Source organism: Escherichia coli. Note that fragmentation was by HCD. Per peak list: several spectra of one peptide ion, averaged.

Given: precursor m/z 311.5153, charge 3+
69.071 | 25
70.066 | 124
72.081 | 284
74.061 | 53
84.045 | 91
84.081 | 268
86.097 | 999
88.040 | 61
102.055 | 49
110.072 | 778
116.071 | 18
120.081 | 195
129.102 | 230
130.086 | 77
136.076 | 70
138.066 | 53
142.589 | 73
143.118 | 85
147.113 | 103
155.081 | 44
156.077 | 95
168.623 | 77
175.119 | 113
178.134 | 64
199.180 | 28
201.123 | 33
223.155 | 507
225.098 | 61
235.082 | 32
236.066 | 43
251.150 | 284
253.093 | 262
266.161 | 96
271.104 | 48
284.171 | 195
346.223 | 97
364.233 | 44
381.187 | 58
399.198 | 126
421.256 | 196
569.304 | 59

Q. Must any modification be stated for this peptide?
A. None.

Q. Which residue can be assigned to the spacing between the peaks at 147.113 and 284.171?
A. With a residue mass of 137.059, histidine (H) matches the gap of 137.058.

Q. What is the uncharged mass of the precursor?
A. Multiplying (m/z − 1.00728) by 3 gives a neutral mass of 931.524 Da.

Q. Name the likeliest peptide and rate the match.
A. {"HILGLDHK": "99%"}

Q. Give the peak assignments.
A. [(86.097, "immonium L/I"), (110.072, "immonium H"), (223.155, "a_2"), (251.150, "b_2"), (84.081, "immonium K-NH3"), (253.093, "internal-DH"), (129.102, "y_1-H2O"), (421.256, "b_4"), (284.171, "y_2"), (399.198, "y_3"), (147.113, "y_1"), (346.223, "b_3-H2O"), (266.161, "y_2-H2O"), (130.086, "y_1-NH3"), (142.589, "y_2++"), (88.040, "immonium D"), (225.098, "internal-DH-CO"), (569.304, "y_5"), (381.187, "y_3-H2O"), (74.061, "y_1++"), (364.233, "b_3")]

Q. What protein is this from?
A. Stationary-phase-induced ribosome-associated protein (sra, P68191), residues 9 to 16.

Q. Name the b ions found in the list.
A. b2, b3 and b4.